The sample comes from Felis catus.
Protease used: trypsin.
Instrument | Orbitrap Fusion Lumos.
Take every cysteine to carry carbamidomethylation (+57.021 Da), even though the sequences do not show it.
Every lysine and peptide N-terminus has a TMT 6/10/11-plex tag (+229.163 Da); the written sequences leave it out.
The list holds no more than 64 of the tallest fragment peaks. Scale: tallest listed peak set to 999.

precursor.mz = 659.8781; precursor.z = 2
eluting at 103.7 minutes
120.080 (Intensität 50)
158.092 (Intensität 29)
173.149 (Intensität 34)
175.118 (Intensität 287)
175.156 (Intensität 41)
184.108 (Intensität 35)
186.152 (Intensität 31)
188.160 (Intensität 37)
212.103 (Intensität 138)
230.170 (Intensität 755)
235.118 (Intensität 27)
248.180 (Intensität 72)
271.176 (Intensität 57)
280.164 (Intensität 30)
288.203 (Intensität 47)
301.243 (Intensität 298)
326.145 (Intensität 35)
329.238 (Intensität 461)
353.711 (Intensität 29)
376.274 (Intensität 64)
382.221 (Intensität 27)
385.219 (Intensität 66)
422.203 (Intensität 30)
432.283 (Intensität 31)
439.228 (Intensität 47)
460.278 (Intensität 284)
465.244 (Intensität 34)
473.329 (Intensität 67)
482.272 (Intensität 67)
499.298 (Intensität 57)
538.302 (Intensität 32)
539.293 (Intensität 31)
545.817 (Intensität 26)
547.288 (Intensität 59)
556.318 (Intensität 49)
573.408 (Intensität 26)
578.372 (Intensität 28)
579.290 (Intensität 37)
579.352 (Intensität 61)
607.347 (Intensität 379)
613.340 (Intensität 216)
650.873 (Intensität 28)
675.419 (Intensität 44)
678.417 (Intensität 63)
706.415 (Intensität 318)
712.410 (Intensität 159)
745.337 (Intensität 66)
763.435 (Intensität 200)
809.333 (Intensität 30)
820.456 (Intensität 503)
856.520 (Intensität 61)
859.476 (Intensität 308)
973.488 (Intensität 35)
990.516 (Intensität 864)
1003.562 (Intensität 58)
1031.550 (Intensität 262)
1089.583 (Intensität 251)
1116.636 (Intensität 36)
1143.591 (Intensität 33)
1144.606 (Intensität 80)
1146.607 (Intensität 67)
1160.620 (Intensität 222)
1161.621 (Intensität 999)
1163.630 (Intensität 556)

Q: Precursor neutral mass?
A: Result 1317.742 Da; calc: (m/z − 1.00728) × 2.

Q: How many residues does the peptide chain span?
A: 10 residues in total.

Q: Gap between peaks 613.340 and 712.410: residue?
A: Here the gap is 99.070, a match for valine (V) with its residue mass of 99.068.

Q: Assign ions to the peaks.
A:
y1: 175.118
y2: 288.203
y4: 499.298
y5: 556.318
y6: 613.340
y7: 712.410
y8: 859.476
y9: 990.516
b1: 329.238
b2: 460.278
b3: 607.347
b4: 706.415
b5: 763.435
b6: 820.456
b8: 1031.550
y1-NH3: 158.092
y2-NH3: 271.176
y3-NH3: 385.219
y4-NH3: 482.272
y5-NH3: 539.293
y9-NH3: 973.488
a1: 301.243
a2: 432.283
a3: 579.352
a4: 678.417
a8: 1003.562
p-H2O++: 650.873
internal PN-CO: 184.108
internal PN: 212.103
internal GGPN: 326.145
immonium F: 120.080
intact tag: 230.170

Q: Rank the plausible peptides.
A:
#1 VMFVGGPNIR [99%]